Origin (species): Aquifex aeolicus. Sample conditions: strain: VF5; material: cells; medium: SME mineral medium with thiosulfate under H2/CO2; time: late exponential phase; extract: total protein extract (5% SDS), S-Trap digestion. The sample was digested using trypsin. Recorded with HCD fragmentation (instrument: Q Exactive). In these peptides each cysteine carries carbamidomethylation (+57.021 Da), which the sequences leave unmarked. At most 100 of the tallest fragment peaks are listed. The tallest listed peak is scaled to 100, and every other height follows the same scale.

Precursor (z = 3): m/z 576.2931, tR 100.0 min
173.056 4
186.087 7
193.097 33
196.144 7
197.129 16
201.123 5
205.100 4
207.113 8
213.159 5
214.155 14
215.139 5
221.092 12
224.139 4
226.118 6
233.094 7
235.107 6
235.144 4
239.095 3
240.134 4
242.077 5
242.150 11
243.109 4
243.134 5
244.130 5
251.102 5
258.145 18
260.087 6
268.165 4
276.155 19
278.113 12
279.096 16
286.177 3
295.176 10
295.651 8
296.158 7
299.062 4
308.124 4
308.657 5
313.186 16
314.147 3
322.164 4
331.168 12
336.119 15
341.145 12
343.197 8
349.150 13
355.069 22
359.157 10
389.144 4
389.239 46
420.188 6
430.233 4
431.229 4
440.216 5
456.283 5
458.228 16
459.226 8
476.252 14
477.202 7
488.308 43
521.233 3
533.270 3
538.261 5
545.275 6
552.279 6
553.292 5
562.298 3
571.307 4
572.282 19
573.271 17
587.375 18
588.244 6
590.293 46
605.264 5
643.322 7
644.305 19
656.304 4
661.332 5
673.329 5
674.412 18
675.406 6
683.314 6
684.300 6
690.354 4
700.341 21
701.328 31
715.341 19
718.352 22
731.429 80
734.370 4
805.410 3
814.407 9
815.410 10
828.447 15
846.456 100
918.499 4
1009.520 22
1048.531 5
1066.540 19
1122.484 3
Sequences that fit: {"QIAYNAGYDGSVVLEK": "99%"}
Mods: none
Calculated mass: 1725.8574 Da
Bond coverage: 13 of 15
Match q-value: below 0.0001
Organism: Aquifex aeolicus
Observed mass: 1725.857 Da
Residues whose order the peaks leave open: Q1-I2, E15-K16
Peak identities:
276.155 → y2
389.239 → y3
488.308 → y4
587.375 → y5
674.412 → y6
731.429 → y7
846.456 → y8
1009.520 → y9
1066.540 → y10
242.150 → b2
313.186 → b3
476.252 → b4
590.293 → b5
661.332 → b6
718.352 → b7
258.145 → y2-H2O
828.447 → y8-H2O
1048.531 → y10-H2O
224.139 → b2-H2O
295.176 → b3-H2O
296.158 → b3-NH3
459.226 → b4-NH3
572.282 → b5-H2O
573.271 → b5-NH3
643.322 → b6-H2O
644.305 → b6-NH3
700.341 → b7-H2O
701.328 → b7-NH3
1122.484 → b11-H2O
214.155 → a2
562.298 → a5
690.354 → a7
173.056 → internal DG
186.087 → internal NA
193.097 → internal GY-CO
207.113 → internal AY-CO
213.159 → internal VL
215.139 → internal LE-CO
221.092 → internal GY
226.118 → internal GSV-H2O
235.107 → internal AY
242.077 → internal DGS-H2O
243.109 → internal NAG
243.134 → internal LE
244.130 → internal GSV
251.102 → internal YD-CO
260.087 → internal DGS
268.165 → internal SVV-H2O
278.113 → internal YN
279.096 → internal YD
286.177 → internal SVV
336.119 → internal GYD
343.197 → internal GSVV
349.150 → internal AYN
359.157 → internal DGSV
420.188 → internal AYNA